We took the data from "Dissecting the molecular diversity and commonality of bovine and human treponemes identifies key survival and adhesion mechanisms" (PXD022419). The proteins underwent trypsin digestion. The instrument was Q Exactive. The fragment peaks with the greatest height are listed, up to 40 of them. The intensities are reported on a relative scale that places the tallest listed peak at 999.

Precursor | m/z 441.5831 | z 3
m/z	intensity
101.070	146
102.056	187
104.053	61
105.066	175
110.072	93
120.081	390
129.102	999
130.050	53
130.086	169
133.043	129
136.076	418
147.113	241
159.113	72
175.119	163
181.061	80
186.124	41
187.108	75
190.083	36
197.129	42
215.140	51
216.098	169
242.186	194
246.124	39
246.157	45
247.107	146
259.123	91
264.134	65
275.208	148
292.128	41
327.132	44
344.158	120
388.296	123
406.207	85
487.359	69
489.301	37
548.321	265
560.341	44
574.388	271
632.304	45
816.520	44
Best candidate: SQQYEISVLKK
How sure: 0.99
Mass error: +2.5 ppm; Intensity explained: 55%; Bonds covered: 8 of 10; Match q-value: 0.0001; Measured neutral mass: 1321.727 Da
Peak assignments:
129.102 y1-H2O
136.076 immonium Y
574.388 y5
147.113 y1
102.056 immonium E
216.098 b2
130.086 y1-NH3
275.208 y2
101.070 immonium Q
388.296 y3
344.158 b3
487.359 y4
327.132 b3-NH3
816.520 y7